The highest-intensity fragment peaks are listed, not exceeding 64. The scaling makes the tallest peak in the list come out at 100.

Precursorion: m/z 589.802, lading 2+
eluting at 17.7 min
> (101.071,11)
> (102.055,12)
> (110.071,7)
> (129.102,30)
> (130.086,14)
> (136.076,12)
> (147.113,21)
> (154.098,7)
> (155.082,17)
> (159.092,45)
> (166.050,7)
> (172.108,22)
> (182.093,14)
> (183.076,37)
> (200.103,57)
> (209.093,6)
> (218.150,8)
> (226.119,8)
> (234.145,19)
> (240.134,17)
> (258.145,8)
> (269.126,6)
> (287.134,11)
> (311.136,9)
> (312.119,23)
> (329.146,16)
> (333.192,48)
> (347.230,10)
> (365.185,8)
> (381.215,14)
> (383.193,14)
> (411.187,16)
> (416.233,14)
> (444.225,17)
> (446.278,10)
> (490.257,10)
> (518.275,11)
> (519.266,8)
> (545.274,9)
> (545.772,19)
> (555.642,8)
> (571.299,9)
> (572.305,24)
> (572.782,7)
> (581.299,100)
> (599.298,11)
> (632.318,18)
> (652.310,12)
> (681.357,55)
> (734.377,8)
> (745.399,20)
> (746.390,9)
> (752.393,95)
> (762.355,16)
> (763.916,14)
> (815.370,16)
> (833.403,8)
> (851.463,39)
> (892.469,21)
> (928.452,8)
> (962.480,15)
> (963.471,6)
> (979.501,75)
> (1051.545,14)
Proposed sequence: AQSFLNHYAK
Match probability: 0.99
Modified residues: none
Molecular formula: C54H79N15O15
Monoisotopic mass: 1177.5880 Da
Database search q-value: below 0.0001
Protein: Tetratricopeptide TPR_2 repeat protein (Amuc_1240, B2URI0)
Protein positions: 359-368
Fragment matches:
  101.071 immonium Q
  110.071 immonium H
  129.102 y1-H2O
  130.086 y1-NH3
  136.076 immonium Y
  147.113 y1
  172.108 a2
  182.093 b2-H2O
  183.076 b2-NH3
  200.103 b2
  218.150 y2
  269.126 b3-H2O
  287.134 b3
  381.215 y3
  490.257 y8++
  518.275 y4
  545.274 y9-H2O++
  545.772 y9-NH3++
  632.318 y5
  745.399 y6
  892.469 y7
  962.480 y8-NH3
  979.501 y8
Likely co-fragmented peptide: QAEVAGNYLSK (2+, m/z 590.30): y2 234.145, b3 329.146, y3 347.230, y6 681.357, y7 752.393, y8 851.463, y10 1051.545

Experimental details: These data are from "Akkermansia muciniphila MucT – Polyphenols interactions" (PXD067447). Sample species: Akkermansia muciniphila ATCC BAA-835. The peptides come from proteins digested with trypsin. Instrument = Orbitrap Exploris 480; fragmentation = HCD.